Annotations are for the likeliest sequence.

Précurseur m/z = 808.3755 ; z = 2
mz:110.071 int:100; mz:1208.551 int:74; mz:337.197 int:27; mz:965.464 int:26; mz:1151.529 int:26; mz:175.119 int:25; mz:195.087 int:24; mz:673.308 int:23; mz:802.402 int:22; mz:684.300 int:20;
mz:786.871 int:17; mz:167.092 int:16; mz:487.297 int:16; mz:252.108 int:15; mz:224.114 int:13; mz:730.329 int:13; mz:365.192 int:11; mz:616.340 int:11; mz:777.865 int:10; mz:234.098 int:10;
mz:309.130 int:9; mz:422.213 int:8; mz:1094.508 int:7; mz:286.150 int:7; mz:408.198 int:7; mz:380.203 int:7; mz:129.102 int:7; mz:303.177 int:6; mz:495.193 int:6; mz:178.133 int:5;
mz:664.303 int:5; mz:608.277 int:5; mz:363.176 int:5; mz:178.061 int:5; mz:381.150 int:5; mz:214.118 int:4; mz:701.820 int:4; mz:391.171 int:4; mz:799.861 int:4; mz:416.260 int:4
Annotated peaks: imm(H) = 110.071; y11 = 1208.551; y8 = 965.464; y10 = 1151.529; y1 = 175.119; int GH = 195.087; y12++ = 673.308; y7 = 802.402; int GH-CO = 167.092; y4 = 487.297; int GGH = 252.108; y14++ = 730.329; y5 = 616.340; int GGHG = 309.130; y9 = 1094.508; y2-NH3 = 286.150; b4 = 408.198; a4 = 380.203; a1 = 129.102; y2 = 303.177; y12-H2O++ = 664.303; int HGGE = 381.150; b2 = 214.118; y13++ = 701.820; p-NH3++ = 799.861; y3 = 416.260
Likeliest peptide: (carb)-IGGHGGEYGEEALQR
Probability: 90%
Modified residues: carbamylation on the N-terminus
Formula: C67H102N22O25
Calculated monoisotopic mass: 1614.7386 Da
Mass error: -1.4 ppm
Backbone bonds with an ion: 13 of 14
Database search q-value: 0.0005
Observed mass: 1614.736 Da
Order not shown by the fragments: G9-E10

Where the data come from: Origin (species): Rattus norvegicus. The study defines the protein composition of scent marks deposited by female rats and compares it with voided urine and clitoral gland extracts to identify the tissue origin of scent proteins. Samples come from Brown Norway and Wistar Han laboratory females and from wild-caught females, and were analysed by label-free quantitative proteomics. Sample details: method: nanoLC-MS/MS, data-dependent acquisition, label-free. Digestion: trypsin.